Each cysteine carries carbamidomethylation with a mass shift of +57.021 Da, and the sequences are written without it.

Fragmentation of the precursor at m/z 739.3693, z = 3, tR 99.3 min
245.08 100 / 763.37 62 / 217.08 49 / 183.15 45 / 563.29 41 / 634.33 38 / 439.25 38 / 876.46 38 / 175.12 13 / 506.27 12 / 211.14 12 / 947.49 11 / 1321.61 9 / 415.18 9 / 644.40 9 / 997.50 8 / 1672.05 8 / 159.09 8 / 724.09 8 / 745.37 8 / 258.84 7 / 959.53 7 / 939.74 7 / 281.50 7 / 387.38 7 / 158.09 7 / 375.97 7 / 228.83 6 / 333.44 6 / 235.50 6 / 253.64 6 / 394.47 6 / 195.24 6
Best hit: DEVPILDLMENAIEAGPAYR (0.90)
Precursor error: +1.3 ppm
Backbone bonds with an ion: 9 of 19
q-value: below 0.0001
Protein: Superoxide dismutase (PTTT1_LOCUS13902, A0A8J9S3M0)
Protein positions: 46-65
Measured neutral mass: 2215.086 Da
Stretches of unproven order: D1-E2, V3-L8, M9-N11, P17-Y19
Identified fragments: 175.12 (y1 +R), 506.27 (y4 +PAY), 253.64 (y4²⁺), 563.29 (y5 +G), 634.33 (y6 +A), 763.37 (y7 +E), 876.46 (y8 +I), 947.49 (y9 +A), 1321.61 (y12 +MEN), 245.08 (b2 +DE), 158.09 (y1-NH3), 745.37 (y7-H2O), 217.08 (a2), 183.15 (internal PI-CO), 211.14 (internal PI), 439.25 (internal EVPI)

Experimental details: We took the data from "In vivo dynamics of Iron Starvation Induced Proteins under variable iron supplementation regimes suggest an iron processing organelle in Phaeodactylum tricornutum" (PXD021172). The sample analysed here came from Phaeodactylum tricornutum. Digested with trypsin. Spectra from Q Exactive Plus.